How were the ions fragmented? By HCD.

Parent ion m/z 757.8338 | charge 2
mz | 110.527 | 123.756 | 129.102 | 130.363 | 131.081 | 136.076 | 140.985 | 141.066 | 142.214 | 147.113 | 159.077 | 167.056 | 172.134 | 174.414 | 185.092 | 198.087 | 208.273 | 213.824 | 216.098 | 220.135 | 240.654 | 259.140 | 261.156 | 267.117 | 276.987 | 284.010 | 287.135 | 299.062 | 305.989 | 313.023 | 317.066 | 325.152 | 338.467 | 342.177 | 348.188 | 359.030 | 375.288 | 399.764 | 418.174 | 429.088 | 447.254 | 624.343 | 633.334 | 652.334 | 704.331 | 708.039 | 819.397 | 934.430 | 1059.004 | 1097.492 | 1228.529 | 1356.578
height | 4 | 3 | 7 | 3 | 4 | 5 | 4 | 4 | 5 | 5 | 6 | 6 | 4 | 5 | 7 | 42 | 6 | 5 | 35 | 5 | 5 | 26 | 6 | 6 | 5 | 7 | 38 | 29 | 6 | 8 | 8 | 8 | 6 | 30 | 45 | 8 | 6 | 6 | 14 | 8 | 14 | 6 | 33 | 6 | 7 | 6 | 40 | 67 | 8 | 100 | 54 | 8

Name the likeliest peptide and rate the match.
ASGAMYDGEWVSNK
Certainty: 99%
Could also be: none in contention

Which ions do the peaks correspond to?
1097.49 y9
934.43 y8
1228.53 y10
348.19 y3
198.09 b3-18
819.40 y7
287.14 b4
216.10 b3
633.33 y5
259.14 a4
418.17 b5
447.25 y4
1356.58 y12
129.10 y1-18
261.16 y2
159.08 b2
147.11 y1
136.08 immonium Y
131.08 a2
141.07 b2-18

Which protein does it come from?
Radial spoke head 10 homolog B2 (RSPH10B2, B2RC85), residues 302 to 315 (other genes whose proteins hold it: 1).

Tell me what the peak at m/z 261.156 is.
m/z 261.156 is identified as y2, representing the last 2 residues (NK), charge 1+.